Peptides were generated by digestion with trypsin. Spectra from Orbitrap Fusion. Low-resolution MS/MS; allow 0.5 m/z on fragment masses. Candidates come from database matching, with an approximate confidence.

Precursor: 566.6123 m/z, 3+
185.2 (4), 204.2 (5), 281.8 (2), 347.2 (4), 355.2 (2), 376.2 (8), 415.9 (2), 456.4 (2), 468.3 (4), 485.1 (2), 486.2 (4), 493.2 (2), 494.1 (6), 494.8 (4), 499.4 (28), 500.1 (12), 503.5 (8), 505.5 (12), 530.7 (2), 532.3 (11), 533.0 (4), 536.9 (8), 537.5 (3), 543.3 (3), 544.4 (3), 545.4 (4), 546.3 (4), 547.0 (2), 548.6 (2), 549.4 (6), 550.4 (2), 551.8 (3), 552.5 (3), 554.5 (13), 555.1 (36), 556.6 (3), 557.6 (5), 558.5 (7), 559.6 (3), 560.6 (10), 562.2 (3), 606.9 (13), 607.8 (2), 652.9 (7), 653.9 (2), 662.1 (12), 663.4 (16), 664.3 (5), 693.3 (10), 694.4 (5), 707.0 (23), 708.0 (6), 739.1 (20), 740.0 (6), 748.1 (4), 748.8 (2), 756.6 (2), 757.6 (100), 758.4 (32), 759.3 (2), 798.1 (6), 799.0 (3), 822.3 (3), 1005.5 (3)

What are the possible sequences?
ALTSIDKFEMWGDGK
Confidence in the match: 99%

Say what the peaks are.
mz,ion
185.2,b(2)
204.2,y(2)
355.2,b(4)-H2O
376.2,y(4)
468.3,b(5)-H2O
486.2,b(5)
503.5,b(9) 2+
505.5,y(13) 3+
549.4,y(9) 2+
562.2,y(5)
606.9,y(10) 2+
662.1,b(11) 2+
663.4,y(11) 2+
693.3,y(6)
694.4,y(6) 13C
707.0,y(12) 2+
739.1,b(13)-H2O 2+
757.6,y(13) 2+
822.3,y(7)
1005.5,b(9)

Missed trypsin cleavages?
Yes: after K7 (1 in all).

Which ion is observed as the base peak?
Ion: y(13) 2+. m/z: 757.6. Corresponds to the last 13 residues (TSIDKFEMWGDGK), charge 2+.

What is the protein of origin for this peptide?
NAD-dependent epimerase/dehydratase domain-containing protein (KP509_25G030000, A0A8T2RR85), residues 227 to 241.

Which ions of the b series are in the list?
b2, b5, b9 and b11.